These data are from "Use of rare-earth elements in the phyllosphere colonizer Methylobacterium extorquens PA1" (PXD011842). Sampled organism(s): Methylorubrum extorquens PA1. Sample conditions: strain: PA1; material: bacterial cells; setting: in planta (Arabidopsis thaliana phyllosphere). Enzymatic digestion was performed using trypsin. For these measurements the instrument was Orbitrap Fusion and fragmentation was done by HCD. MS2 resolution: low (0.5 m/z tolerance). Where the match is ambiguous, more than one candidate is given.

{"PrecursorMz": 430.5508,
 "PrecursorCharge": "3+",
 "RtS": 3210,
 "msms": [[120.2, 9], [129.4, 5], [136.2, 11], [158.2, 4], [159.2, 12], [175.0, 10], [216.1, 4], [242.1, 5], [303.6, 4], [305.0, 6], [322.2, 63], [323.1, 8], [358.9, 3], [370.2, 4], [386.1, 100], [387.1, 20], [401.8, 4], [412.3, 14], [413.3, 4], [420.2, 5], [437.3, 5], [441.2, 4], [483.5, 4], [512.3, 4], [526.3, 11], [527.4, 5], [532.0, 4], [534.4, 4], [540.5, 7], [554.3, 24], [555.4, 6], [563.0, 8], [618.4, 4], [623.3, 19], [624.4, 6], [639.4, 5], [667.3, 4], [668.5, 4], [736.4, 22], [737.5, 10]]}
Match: RDNPALWDFR
Estimated probability: 0.99
Close rivals: n/a
Modified residues: none
Molecular formula: C58H84N18O16
Calculated monoisotopic mass: 1288.6313 Da
Error: -0.5 ppm
Explained intensity: 70%
Cleavages seen: 7 of 9
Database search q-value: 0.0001
Neutral mass: 1288.631 Da
Residues the ladder does not order: R1-N3
What each peak is: imm. F at 120.2 | imm. W at 159.2 | y1+ at 175.0 | b4++ at 242.1 | y2+ at 322.2 | b3+ at 386.1 | b3+ 13C at 387.1 | y3-NH3+ at 420.2 | y3+ at 437.3 | b5+ at 554.3 | b5+ 13C at 555.4 | y4+ at 623.3 | y4+ 13C at 624.4 | b6+ at 667.3 | y5+ at 736.4 | y5+ 13C at 737.5